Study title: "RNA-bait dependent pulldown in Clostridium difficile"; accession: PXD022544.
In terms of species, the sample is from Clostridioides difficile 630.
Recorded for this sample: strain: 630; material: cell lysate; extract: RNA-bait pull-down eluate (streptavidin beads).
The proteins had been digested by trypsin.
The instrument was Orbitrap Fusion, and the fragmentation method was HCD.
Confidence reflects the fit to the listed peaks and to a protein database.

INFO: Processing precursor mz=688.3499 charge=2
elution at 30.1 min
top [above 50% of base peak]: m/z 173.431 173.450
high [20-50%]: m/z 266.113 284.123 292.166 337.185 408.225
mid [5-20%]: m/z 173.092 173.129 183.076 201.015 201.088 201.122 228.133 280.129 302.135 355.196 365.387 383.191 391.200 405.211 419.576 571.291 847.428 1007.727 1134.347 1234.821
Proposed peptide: EATVQYLYKFN
Confidence: confident
Modified residues: none; Calculated monoisotopic mass: 1374.6820 Da; Precursor error: +2.4 ppm; Share of listed intensity explained: 37%; Taxon: Clostridioides difficile; Neutral mass: 1374.685 Da; Stretches of unproven order: E1-A2, V4-Q5, Y6-L7, F10-N11
Peak assignments: 280.129 = y2 +FN, 408.225 = y3 +K, 571.291 = y4 +Y, 847.428 = y6 +YL, 201.088 = b2 +EA, 302.135 = b3 +T, 391.200 = y3-NH3, 183.076 = b2-H2O, 284.123 = b3-H2O, 383.191 = b4-H2O, 173.092 = a2, 405.211 = int QYL